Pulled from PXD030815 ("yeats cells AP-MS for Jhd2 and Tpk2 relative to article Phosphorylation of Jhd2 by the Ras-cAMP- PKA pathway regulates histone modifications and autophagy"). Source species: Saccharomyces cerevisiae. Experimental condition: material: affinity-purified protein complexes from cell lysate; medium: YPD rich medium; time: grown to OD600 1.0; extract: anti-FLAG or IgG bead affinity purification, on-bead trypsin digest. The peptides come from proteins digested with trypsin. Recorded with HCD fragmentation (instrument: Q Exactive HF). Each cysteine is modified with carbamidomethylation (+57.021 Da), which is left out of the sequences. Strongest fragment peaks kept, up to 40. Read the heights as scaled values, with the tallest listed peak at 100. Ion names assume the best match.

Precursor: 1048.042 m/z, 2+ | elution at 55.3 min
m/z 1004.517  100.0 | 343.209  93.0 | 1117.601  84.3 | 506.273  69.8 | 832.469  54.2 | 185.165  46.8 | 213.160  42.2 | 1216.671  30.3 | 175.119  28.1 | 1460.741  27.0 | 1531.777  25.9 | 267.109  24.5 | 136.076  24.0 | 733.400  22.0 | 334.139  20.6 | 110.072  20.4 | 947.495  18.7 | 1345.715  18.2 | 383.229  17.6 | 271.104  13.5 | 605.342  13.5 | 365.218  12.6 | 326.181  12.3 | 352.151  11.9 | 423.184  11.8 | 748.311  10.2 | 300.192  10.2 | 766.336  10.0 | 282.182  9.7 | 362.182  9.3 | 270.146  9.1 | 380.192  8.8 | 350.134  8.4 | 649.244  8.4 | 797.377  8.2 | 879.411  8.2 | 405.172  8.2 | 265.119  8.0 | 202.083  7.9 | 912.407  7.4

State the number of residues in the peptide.
Residues: 19.

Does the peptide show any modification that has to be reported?
Negative.

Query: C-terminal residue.
The residue is arginine (R).

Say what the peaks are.
175.119,y(1) +R
343.209,y(3) +PA
506.273,y(4) +Y
605.342,y(5) +V
733.400,y(6) +Q
832.469,y(7) +V
947.495,y(8) +D
1004.517,y(9) +G
1117.601,y(10) +L
1216.671,y(11) +V
1345.715,y(12) +E
1460.741,y(13) +D
1531.777,y(14) +A
213.160,b(2) +IV
300.192,b(3) +S
879.411,b(8)
326.181,y(3)-17
282.182,b(3)-18
383.229,b(4)-18
185.165,a(2)
265.119,int TY
334.139,int STY-18
350.134,int YAD
352.151,int STY
136.076,Imm-Y

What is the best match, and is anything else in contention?
IVSTYADEVLGDVQVYPAR (0.99)

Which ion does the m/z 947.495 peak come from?
At m/z 947.495: y(8), corresponding to the last 8 residues (DVQVYPAR), charge 1+.

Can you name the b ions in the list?
b2, b3 and b8.